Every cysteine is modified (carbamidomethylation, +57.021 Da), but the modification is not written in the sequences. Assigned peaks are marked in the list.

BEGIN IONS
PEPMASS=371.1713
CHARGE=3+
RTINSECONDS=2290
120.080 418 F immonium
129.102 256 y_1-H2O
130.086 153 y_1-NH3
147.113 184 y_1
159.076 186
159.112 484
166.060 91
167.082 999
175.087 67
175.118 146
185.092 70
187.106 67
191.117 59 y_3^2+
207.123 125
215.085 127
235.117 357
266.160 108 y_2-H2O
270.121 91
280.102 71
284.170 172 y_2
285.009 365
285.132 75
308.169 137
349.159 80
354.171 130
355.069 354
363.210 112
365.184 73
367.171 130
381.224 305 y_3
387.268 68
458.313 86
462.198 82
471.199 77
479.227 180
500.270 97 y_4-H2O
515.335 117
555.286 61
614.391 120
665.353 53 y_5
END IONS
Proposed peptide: EMDAFHPHK - fairly confident, 95%
Modified residues: none | Monoisotopic mass: 1110.4917 Da | Mass error: +0.4 ppm | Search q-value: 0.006 | Measured neutral mass: 1110.492 Da

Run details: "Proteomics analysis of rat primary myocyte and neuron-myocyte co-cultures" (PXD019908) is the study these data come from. The analysed material came from Rattus norvegicus. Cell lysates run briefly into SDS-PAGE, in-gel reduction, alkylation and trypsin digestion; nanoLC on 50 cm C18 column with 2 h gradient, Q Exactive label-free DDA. Enzymatic digestion was performed using trypsin. Data acquired on Q Exactive.